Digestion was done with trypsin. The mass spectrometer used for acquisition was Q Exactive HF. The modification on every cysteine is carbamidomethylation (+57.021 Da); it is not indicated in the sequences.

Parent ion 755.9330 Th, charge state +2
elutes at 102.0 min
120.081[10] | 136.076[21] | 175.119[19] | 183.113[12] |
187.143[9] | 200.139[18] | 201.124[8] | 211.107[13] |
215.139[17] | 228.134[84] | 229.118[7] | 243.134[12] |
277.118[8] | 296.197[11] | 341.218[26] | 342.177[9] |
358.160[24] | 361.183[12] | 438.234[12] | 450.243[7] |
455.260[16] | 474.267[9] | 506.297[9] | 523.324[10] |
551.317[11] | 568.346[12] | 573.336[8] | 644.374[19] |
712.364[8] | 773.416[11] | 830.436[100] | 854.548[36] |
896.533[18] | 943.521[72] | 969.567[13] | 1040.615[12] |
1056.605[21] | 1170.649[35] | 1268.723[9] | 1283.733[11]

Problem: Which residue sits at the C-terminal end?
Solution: Arginine [R].

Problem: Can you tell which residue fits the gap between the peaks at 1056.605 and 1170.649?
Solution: With a residue mass of 114.043, asparagine (N) matches the gap of 114.044.

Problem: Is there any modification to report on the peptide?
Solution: No.

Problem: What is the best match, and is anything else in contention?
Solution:
1. LNLNLLGEAVLGER (confidence 99%)

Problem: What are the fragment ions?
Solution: 830.436 -> y8, 228.134 -> b2, 943.521 -> y9, 1170.649 -> y11, 341.218 -> b3, 1056.605 -> y10, 175.119 -> y1, 644.374 -> y6, 200.139 -> a2, 455.260 -> b4, 211.107 -> b2-NH3, 438.234 -> b4-NH3, 361.183 -> y3, 568.346 -> b5, 773.416 -> y7, 1283.733 -> y12, 551.317 -> b5-NH3, 474.267 -> y4, 342.177 -> internal NLN, 573.336 -> y5

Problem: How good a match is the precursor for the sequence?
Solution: A theoretical m/z of 755.9330 puts the error at 0.0 ppm.